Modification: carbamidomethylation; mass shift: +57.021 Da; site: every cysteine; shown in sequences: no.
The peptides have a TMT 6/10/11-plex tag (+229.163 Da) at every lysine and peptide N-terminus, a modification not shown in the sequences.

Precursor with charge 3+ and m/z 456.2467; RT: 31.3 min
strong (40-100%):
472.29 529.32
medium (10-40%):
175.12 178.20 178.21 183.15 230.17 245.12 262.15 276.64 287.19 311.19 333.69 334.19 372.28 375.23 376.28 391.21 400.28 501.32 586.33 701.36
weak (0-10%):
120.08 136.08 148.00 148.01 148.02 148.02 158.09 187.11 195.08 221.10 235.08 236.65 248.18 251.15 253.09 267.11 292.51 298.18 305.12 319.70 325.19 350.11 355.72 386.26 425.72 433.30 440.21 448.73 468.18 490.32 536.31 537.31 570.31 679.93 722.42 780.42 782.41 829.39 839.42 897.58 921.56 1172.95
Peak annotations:
175.12,y1 +R
262.15,y2 +S
375.23,y3 +I
472.29,y4 +P
236.65,y4²⁺
586.33,y5 +N
701.36,y6 +D
287.19,b1 +G
400.28,b2 +I
529.32,b3 +E
333.69,b4²⁺ +H
391.21,b5²⁺ +D
158.09,y1-NH3
245.12,y2-NH3
372.28,a2
501.32,a3
253.09,HD internal
267.11,EH internal
298.18,PIS internal
325.19,NPI internal
440.21,DNPI internal
230.17,intact tag
Call: GIEHDNPISR (confidence 0.99)
PTMs: only the fixed ones
Molecular formula: C55[13C]4H96N17[15N]O19
Explained intensity: 62%
Cleavages seen: 9 of 9
Species: Mus musculus
Neutral mass: 1365.718 Da

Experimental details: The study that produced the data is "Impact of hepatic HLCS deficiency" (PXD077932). Sample: Mus musculus. Recorded for this sample: run type: fraction series; material: liver; genotype: Hlcs floxed; time: 24 h fasted; tmt mix: eGFP-injected control and iCre-injected Hlcs liver knockout; fraction: 12. Cleaved with trypsin. Instrument: Orbitrap Fusion Lumos; fragmentation: HCD.